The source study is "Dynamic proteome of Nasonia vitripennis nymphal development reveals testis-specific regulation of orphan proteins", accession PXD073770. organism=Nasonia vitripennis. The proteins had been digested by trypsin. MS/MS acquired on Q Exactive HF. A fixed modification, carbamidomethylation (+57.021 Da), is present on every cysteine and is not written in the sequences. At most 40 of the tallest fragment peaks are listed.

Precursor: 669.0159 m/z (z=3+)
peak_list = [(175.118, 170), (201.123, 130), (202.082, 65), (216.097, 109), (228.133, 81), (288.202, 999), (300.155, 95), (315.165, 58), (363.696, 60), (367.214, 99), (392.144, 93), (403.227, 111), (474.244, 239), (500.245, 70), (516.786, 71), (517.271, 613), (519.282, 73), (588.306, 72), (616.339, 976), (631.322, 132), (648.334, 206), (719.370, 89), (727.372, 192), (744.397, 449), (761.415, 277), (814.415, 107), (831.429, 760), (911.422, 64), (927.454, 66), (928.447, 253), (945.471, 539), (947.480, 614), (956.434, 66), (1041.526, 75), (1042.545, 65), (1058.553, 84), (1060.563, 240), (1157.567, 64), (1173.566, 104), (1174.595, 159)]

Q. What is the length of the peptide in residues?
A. The peptide has 17 residues.

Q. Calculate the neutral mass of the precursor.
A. The m/z less the proton mass (1.00728), all multiplied by 3, is 2004.026 Da.

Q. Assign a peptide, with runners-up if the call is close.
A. KKDFEIADLNSQVNDLR (prob. 99%)

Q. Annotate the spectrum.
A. y(1) at 175.118, y(2) at 288.202, y(3) at 403.227, y(4) at 517.271, y(5) at 616.339, y(6) at 744.397, y(7) at 831.429, y(8) at 945.471, y(9) at 1058.553, b(5) at 648.334, b(6) at 761.415, b(8) at 947.480, b(8)^2+ at 474.244, b(9) at 1060.563, b(10) at 1174.595, b(11)^2+ at 631.322, y(4)-NH3 at 500.245, y(6)-NH3 at 727.372, y(6)-H2O^2+ at 363.696, y(8)-H2O at 927.454, y(8)-NH3 at 928.447, y(9)-NH3 at 1041.526, b(9)-H2O at 1042.545, int(NS) at 202.082, int(SQ) at 216.097, int(LN) at 228.133, int(IAD) at 300.155, int(LNS) at 315.165, int(DFE) at 392.144

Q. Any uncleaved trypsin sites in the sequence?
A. 2; cleavage was missed after K1 and K2.

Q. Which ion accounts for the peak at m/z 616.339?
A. What appears at m/z 616.339 is y(5), namely the last 5 residues (VNDLR), charge 1+.

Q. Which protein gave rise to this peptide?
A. Troponin I (A0A7M7J2I9), residues 125 to 141; it is shared, with other genes numbering 11.